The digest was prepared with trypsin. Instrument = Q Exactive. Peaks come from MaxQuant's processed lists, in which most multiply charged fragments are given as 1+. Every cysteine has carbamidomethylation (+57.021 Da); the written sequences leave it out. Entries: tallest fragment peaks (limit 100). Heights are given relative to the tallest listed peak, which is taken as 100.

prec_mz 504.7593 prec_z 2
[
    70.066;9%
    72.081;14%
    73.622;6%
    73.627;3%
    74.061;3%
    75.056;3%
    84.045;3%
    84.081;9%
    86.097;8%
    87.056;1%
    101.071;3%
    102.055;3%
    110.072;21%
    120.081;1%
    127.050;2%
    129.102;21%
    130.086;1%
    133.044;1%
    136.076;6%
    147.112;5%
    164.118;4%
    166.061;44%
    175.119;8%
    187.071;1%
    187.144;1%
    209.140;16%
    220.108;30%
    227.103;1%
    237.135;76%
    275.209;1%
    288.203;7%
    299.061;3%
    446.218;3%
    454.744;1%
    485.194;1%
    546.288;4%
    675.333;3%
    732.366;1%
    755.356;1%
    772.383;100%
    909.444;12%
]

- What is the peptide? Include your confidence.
  - VHPEEELR (confidence 0.99)

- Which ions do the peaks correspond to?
  772.38: y6 | 237.14: b2 | 110.07: imm H | 209.14: a2 | 72.08: imm V | 909.44: y7 | 70.07: imm P | 86.10: imm L/I | 175.12: y1 | 288.20: y2 | 546.29: y4 | 446.22: y7-H2O++ | 84.05: imm E-H2O | 102.06: imm E | 675.33: y5 | 755.36: y6-NH3 | 227.10: int. PE

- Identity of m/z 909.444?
  m/z 909.444 corresponds to y7, i.e. the last 7 residues (HPEEELR), charge 1+.

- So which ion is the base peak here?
  The signal at m/z 772.383 corresponds to y6, namely the last 6 residues (PEEELR), charge 1+.

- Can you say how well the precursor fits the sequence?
  Referenced to the computed m/z of 504.7591, the error is +0.4 ppm.

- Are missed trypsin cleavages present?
  No, none.